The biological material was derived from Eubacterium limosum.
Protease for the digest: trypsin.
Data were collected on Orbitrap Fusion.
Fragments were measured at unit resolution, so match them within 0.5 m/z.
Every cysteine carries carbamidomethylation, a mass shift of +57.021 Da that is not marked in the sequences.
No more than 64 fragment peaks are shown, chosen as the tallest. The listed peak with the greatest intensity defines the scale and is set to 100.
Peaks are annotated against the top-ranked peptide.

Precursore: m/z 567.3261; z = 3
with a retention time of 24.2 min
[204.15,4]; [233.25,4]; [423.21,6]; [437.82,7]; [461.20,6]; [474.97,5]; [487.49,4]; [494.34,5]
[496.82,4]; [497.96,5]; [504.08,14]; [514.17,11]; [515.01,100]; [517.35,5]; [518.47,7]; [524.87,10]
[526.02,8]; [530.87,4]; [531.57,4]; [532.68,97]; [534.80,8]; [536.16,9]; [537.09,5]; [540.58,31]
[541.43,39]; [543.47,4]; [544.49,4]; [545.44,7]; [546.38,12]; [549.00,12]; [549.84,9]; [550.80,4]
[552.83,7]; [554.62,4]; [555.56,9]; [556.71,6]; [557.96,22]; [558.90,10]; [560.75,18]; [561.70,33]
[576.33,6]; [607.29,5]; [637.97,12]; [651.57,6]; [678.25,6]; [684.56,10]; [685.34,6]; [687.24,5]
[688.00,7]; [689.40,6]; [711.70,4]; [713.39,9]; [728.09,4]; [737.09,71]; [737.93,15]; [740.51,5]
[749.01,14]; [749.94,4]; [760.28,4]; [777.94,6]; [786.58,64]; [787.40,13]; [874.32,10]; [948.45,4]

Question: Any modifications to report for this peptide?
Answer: No, none.

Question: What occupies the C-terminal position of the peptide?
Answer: Lysine [K].

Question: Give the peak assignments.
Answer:
204.15,y(2)
461.20,y(4)
576.33,y(5)
689.40,y(6)
760.28,y(7)
874.32,y(8)
437.82,y(8)++
494.34,y(9)++
637.97,y(12)++
737.09,y(14)++
786.58,y(15)++
524.87,y(15)+++
713.39,b(7)
684.56,b(13)++
749.01,b(14)++
561.70,prec-H2O+++

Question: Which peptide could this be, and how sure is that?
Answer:
  KVVVTGEINAIDKEGK - 0.99

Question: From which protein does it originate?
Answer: Lipoprotein (B2M23_05380, A0AAC9W2G3), residues 75 to 90.